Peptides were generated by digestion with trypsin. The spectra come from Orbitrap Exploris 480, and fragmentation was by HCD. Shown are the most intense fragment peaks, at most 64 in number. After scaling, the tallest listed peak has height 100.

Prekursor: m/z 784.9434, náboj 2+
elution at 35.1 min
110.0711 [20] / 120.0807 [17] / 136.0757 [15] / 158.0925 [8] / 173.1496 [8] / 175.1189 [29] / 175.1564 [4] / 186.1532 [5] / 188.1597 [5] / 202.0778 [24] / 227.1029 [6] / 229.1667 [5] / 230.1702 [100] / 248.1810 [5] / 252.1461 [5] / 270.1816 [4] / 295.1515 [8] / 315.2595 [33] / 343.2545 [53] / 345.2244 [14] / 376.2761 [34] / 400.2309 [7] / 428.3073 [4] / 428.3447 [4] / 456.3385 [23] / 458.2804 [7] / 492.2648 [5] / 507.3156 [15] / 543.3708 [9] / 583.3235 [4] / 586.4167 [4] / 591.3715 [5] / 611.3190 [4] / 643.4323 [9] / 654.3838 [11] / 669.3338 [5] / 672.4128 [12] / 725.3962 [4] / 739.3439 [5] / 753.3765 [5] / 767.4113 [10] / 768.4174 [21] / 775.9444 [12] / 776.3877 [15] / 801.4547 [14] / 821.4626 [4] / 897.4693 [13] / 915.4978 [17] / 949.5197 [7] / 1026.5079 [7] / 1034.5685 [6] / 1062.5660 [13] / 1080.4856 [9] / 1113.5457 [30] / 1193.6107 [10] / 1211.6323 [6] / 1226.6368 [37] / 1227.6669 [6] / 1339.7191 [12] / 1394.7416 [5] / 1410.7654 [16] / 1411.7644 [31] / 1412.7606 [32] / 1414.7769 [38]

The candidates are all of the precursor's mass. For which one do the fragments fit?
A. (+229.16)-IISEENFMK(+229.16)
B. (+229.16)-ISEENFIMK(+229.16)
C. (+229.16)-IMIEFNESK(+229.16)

Result: A, (+229.16)-IISEENFMK(+229.16). How many b and y ions match? 15 for A, 6 for B and 4 for C.

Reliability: 99%
Peak annotations: immonium F 120.08 | whole tag 230.17 | a1 315.26 | b1 343.25 | y1 376.28 | a2 428.34 | b2 456.34 | y2 507.32 | b3 543.37 | y3 654.38 | b4 672.41 | b5 801.45 | y5 897.47 | b6 915.50 | y6 1026.51 | a7 1034.57 | b7 1062.57 | y7 1113.55 | b8 1193.61 | y8 1226.64